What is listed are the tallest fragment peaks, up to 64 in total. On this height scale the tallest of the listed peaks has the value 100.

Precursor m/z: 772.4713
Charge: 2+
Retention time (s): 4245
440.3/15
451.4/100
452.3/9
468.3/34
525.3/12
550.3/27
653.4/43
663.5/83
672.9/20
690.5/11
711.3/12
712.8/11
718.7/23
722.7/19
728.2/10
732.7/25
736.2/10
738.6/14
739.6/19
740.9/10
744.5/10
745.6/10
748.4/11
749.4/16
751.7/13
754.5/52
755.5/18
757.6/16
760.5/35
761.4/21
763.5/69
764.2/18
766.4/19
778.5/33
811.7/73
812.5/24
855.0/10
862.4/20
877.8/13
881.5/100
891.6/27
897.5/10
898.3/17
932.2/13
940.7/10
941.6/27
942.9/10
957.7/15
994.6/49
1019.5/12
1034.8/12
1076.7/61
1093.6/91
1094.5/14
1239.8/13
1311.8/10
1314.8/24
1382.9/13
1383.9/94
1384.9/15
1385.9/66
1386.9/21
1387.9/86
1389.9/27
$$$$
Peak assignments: 451.4 y1 | 550.3 y2 | 663.5 y3 | 778.5 y4 | 891.6 y5 | 1019.5 y6 | 1076.7 y7 | 468.3 b1 | 525.3 b2 | 653.4 b3 | 766.4 b4 | 881.5 b5 | 994.6 b6 | 1093.6 b7 | 748.4 b4-H2O | 749.4 b4-NH3 | 440.3 a1 | 763.5 precursor-H2O(2+) | 452.3 y1 isotope | 1094.5 b7 isotope
Possible sequences:
* (tmtpro)-YGQIDLVK(tmtpro) (almost certain)
Mods: a TMTpro tag on the N-terminus and a TMTpro tag on K8
Formula: C59[13C]14H120N12[15N]4O19
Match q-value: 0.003
Precursor neutral mass: 1542.928 Da
Residues whose order the peaks leave open: none

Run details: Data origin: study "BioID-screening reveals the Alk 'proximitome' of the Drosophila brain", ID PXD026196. This one is from Drosophila melanogaster. Sample conditions: material: larval brain; extract: streptavidin pull-down of biotinylated proteins. Peptides were generated by digestion with trypsin. Note that the data were acquired on Orbitrap Fusion Lumos with CID fragmentation. MS2 resolution: low (0.5 m/z tolerance).